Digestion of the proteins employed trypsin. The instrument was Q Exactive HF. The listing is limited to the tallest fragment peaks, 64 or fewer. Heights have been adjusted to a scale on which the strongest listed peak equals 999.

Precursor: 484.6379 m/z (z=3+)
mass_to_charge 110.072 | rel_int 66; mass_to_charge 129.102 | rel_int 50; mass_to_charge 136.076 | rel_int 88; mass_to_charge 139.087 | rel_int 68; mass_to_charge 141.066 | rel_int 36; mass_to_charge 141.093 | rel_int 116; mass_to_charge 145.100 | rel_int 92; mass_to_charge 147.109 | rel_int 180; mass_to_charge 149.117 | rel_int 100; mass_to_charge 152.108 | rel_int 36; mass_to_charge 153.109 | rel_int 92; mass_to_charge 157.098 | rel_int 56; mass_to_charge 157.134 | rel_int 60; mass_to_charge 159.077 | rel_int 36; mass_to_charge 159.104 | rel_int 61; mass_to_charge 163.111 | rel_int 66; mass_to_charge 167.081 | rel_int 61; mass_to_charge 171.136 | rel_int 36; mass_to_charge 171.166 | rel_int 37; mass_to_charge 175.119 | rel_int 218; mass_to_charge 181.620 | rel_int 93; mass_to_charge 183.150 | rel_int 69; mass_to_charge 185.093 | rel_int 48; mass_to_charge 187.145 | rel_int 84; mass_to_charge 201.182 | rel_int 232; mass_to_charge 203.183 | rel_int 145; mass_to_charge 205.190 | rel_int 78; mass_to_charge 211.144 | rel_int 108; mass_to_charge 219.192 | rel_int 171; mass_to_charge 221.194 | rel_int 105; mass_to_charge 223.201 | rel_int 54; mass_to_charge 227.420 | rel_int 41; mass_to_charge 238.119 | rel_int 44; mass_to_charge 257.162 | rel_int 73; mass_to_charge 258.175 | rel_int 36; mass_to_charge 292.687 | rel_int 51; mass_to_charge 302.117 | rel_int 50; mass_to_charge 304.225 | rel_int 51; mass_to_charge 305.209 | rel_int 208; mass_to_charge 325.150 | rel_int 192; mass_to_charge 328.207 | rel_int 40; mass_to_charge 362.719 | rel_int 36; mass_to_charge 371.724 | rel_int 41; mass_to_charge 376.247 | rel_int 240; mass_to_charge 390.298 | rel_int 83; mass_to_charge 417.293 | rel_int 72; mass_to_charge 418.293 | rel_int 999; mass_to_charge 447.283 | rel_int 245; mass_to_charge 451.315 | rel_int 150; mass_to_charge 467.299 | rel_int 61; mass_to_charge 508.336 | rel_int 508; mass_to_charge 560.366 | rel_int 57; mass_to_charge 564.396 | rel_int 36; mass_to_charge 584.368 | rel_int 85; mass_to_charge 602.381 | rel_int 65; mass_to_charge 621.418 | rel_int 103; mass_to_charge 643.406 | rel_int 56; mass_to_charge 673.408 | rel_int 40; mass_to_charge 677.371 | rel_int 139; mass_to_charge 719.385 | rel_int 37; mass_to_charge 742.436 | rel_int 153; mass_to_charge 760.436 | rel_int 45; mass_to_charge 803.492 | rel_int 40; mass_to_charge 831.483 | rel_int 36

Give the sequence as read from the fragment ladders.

The precursor sits at m/z 484.6379 with charge 3+, so the neutral mass is 1450.892 Da.

The y-ion series, read from the C-terminus, with a start of 19.018 (water plus a proton):
y1 451.315: +432.297 = K(+304.21)
y2 508.336: +57.021 = G
y3 621.418: +113.082 = L/I
From the final y ion to the full peptide (MH+): 830.48 = a stretch of undetermined residues

b series, N-terminal residue first, counted from a proton (1.007):
b1 418.293: +417.286 = L/I with the terminal +304.21
b3 602.381: +184.088 = a gap that fits P + S (order open)
b4 673.408: +71.027 = A
b5 760.436: +87.028 = S
b6 831.483: +71.047 = A
What remains between the final b ion and the whole peptide (MH+, less water)? 602.41 = a stretch of undetermined residues

So far the sequence reads (itraq8)-L{184.088}ASALGK(itraq8), with masses in place of the unread parts. L stands for leucine or isoleucine, which have the same mass.

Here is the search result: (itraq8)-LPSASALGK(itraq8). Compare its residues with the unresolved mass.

PS weighs 184.085, for the gap of 184.088.
Calculated mass 1450.897 Da; observed 1450.892 Da.

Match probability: 99%
Peak assignments:
305.209 → intact tag
390.298 → a(1)+
418.293 → b(1)+
451.315 → y(1)+
508.336 → y(2)+
584.368 → b(3)-H2O+
602.381 → b(3)+
621.418 → y(3)+
673.408 → b(4)+
742.436 → b(5)-H2O+
760.436 → b(5)+
803.492 → a(6)+
831.483 → b(6)+